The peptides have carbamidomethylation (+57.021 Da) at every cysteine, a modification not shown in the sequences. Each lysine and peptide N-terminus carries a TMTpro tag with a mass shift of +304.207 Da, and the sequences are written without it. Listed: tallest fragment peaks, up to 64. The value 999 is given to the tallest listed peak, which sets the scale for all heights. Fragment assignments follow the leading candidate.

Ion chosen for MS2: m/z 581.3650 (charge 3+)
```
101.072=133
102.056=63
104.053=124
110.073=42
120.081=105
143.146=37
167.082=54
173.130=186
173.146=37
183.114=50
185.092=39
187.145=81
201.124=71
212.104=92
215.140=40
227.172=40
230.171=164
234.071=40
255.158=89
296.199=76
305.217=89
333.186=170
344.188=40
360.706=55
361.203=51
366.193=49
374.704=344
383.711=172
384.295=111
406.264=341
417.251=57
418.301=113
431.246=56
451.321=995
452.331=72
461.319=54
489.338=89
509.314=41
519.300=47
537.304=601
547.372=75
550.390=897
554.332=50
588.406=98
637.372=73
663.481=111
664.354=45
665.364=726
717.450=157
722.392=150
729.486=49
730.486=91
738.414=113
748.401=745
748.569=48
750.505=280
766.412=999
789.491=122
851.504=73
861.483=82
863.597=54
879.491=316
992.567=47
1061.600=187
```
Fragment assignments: 451.321: y1+ | 550.390: y2+ | 663.481: y3+ | 750.505: y4+ | 863.597: y5+ | 406.264: b1+ | 537.304: b2+ | 665.364: b3+ | 766.412: b4+ | 879.491: b5+ | 748.401: b4-H2O+ | 861.483: b5-H2O+ | 1061.600: b7-H2O+ | 509.314: a2+ | 637.372: a3+ | 738.414: a4+ | 851.504: a5+ | 173.130: internal LS-CO | 183.114: internal LS-H2O | 187.145: internal TL-CO | 201.124: internal LS | 215.140: internal TL | 101.072: immonium Q | 104.053: immonium M | 305.217: intact tag
Match: TMQTLLSLVK
P(correct): 99%
Mods: only the fixed ones
Chemical formula: C66[13C]14H142N14[15N]4O21S
Theoretical neutral mass: 1741.0669 Da
Precursor mass error: +3.6 ppm
Share of listed intensity explained: 69%
Bond coverage: 9 of 9

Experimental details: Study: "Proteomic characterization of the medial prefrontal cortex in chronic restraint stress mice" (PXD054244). Organism: Mus musculus. Sample details: material: medial prefrontal cortex. Protein digestion was performed with trypsin. Note that the instrument was Orbitrap Fusion Lumos.